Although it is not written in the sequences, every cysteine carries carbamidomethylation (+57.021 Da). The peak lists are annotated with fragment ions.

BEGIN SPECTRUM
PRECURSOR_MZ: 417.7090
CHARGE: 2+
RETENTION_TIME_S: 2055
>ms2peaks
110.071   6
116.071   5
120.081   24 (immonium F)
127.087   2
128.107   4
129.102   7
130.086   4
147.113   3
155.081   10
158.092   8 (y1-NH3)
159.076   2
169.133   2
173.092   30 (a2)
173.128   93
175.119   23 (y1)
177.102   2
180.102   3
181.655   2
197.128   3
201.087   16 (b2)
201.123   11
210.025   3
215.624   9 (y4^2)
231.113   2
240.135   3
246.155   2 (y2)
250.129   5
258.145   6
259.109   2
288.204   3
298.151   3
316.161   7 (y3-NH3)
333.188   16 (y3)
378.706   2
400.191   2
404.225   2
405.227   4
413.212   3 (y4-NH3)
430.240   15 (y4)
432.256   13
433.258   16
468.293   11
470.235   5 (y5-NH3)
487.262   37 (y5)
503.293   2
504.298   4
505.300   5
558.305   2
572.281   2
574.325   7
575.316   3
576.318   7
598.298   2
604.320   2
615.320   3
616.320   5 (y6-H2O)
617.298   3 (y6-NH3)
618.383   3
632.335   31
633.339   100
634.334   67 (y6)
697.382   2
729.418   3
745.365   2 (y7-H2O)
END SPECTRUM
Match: AEFGPSAR
Match confidence: 0.99
Not ruled out: nothing close
Modifications: none | Monoisotopic mass: 833.4032 Da | Precursor mass error: +0.3 ppm | Intensity explained: 40% | Neutral mass: 833.403 Da | Order not fixed by the main ion series: A1-E2

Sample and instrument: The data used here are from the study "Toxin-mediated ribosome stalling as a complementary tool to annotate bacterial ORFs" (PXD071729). The sample analysed here came from Mycobacterium tuberculosis H37Rv. The digesting enzyme was trypsin. Instrument used: Orbitrap Eclipse.